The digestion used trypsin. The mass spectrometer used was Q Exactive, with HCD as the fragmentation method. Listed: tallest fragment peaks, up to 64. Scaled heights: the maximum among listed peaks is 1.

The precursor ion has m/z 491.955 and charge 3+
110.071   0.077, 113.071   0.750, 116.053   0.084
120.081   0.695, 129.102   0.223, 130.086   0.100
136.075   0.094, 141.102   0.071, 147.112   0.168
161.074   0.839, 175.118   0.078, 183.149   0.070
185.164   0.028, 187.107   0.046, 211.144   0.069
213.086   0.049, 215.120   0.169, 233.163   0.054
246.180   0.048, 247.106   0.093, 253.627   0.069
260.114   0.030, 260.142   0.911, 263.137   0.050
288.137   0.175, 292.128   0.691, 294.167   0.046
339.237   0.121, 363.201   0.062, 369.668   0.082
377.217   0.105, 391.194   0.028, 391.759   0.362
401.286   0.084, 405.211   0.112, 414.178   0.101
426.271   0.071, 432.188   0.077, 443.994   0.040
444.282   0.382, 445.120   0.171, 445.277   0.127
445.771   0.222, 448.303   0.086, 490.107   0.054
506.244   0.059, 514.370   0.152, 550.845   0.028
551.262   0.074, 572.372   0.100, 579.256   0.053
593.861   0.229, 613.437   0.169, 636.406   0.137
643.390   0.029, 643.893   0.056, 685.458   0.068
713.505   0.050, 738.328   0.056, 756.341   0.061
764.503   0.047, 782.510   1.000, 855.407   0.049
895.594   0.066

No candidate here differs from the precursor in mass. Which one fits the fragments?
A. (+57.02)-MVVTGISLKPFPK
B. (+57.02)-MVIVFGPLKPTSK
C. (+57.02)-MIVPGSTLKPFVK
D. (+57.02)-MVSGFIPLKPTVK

It's D: (+57.02)-MVSGFIPLKPTVK.

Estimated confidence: 0.85
Runners-up: M(+57.02)VSGFIPLKPTVK (confidence 0.05)
What each peak is (best match):
  147.112 y1 +K
  246.180 y2 +V
  444.282 y4 +PT
  572.372 y5 +K
  685.458 y6 +L
  782.510 y7 +P
  391.759 y7++
  895.594 y8 +I
  448.303 y8++
  593.861 y11++ +SGF
  643.390 y12++ +V
  288.137 b2 +(+57.02)-MV
  432.188 b4 +SG
  579.256 b5 +F
  129.102 y1-H2O
  130.086 y1-NH3
  426.271 y4-H2O
  764.503 y7-H2O
  414.178 b4-H2O
  161.074 a1
  260.142 a2
  551.262 a5
  183.149 internal IP-CO
  187.107 internal VS
  211.144 internal IP
  292.128 internal SGF
  339.237 internal PLK
  391.194 internal VSGF
  405.211 internal SGFI
  636.406 internal PLKPTV
  120.081 imm. F